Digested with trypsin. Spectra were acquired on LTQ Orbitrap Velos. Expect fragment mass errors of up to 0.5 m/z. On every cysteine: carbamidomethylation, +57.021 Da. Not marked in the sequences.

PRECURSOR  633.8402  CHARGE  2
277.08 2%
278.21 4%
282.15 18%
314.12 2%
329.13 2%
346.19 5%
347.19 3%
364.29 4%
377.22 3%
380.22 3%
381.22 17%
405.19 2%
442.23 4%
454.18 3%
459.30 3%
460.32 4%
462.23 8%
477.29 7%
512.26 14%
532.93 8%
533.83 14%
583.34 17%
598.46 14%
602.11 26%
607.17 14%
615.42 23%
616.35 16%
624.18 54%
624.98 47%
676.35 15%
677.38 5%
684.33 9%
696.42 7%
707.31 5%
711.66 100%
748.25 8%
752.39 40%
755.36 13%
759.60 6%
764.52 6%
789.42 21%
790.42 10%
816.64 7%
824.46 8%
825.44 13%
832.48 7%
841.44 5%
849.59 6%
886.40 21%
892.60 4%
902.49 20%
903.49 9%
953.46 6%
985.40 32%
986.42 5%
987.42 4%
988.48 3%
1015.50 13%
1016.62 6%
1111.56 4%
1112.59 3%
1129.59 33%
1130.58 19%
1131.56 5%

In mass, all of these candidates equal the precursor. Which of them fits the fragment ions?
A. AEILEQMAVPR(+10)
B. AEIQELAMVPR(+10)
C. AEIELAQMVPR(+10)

Chosen: B (AEIQELAMVPR(+10)).

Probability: 0.99
Fragment annotation: b9 at 985.40 | b8 at 886.40 | y2 at 282.15 | y3 at 381.22 | y5 at 583.34 | y4 at 512.26 | y9^2 at 533.83 | y10^2 at 598.46 | y7 at 825.44 | b7 at 755.36 | b6 at 684.33 | y6 at 696.42 | y8^2 at 477.29 | y8 at 953.46 | b9+i at 986.42 | y3-NH3 at 364.29 | b4 at 442.23 | b3 at 314.12